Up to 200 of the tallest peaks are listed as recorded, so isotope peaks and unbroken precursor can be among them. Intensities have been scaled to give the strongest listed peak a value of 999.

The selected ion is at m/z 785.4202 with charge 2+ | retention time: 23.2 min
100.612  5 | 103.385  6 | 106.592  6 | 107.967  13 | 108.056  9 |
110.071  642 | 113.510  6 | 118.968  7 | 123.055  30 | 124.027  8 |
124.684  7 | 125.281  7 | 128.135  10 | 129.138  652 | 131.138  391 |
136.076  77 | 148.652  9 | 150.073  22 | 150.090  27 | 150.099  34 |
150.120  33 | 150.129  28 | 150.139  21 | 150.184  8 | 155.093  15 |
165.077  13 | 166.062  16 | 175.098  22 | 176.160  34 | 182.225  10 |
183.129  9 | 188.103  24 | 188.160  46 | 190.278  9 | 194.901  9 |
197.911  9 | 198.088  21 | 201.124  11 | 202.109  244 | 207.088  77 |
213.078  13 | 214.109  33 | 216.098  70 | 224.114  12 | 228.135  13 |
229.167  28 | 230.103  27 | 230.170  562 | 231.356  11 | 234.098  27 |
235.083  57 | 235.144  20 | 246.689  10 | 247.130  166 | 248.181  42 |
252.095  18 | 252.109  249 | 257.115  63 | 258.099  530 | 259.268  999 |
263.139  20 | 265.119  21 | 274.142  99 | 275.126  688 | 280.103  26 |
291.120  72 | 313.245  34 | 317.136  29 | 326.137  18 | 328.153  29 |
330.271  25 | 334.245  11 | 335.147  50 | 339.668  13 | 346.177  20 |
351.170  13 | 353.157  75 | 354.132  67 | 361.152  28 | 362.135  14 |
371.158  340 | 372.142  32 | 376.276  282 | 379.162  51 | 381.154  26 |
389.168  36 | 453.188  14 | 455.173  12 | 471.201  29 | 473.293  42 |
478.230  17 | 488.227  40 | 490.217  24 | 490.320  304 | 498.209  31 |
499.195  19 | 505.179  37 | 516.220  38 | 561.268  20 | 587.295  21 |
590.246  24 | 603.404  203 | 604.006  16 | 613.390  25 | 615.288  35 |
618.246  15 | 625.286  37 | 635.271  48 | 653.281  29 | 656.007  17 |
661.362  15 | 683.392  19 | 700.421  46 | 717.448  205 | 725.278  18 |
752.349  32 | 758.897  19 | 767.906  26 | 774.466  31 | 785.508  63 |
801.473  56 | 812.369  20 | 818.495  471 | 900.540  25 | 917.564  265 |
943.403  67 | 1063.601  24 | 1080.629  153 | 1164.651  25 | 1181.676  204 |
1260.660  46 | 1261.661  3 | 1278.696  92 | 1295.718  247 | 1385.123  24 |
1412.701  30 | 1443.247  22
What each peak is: 376.276 [y1 +K(tmt)] | 490.320 [y2 +N] | 603.404 [y3 +L] | 717.448 [y4 +N] | 818.495 [y5 +T] | 917.564 [y6 +V] | 1080.629 [y7 +Y] | 1181.676 [y8 +T] | 1295.718 [y9 +N] | 275.126 [b2 +HH] | 389.168 [b3 +N] | 490.217 [b4 +T] | 653.281 [b5 +Y] | 752.349 [b6 +V] | 473.293 [y2-NH3] | 700.421 [y4-NH3] | 801.473 [y5-NH3] | 900.540 [y6-NH3] | 1063.601 [y7-NH3] | 1164.651 [y8-NH3] | 1278.696 [y9-NH3] | 257.115 [b2-H2O] | 371.158 [b3-H2O] | 372.142 [b3-NH3] | 635.271 [b5-H2O] | 247.130 [a2] | 625.286 [a5] | 188.103 [internal-NT-CO] | 198.088 [internal-NT-H2O] | 201.124 [internal-VT] | 216.098 [internal-NT] | 224.114 [internal-HN-CO] | 228.135 [internal-NL] | 235.144 [internal-YV-CO] | 252.109 [internal-HN] | 263.139 [internal-YV] | 265.119 [internal-TY] | 335.147 [internal-HNT-H2O] | 353.157 [internal-HNT] | 361.152 [internal-NTY-H2O] | 379.162 [internal-NTY] | 478.230 [internal-NTYV] | 516.220 [internal-HNTY] | 110.071 [imm. H] | 136.076 [imm. Y] | 230.170 [intact tag] | 128.135 [tag reporter] | 129.138 [tag reporter] | 131.138 [tag reporter]
Call: HHNTYVTNLNK(tmt)
Estimated confidence: very high, 99%
PTMs: a TMT 6/10/11-plex tag on K11
Formula: C66[13C]4H109N20[15N]O20
Mass error: -0.2 ppm
Bonds covered: 9 of 10
Order taken from the database: none

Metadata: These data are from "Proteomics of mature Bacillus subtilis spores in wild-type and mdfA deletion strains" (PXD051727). The sample material stems from Bacillus subtilis PY79. Sample details: strain: PY79; material: mature spores; extract: high pH reversed-phase peptide fraction; fraction: 3. The enzyme used for digestion was trypsin. The mass spectrometer used for acquisition was Orbitrap Fusion.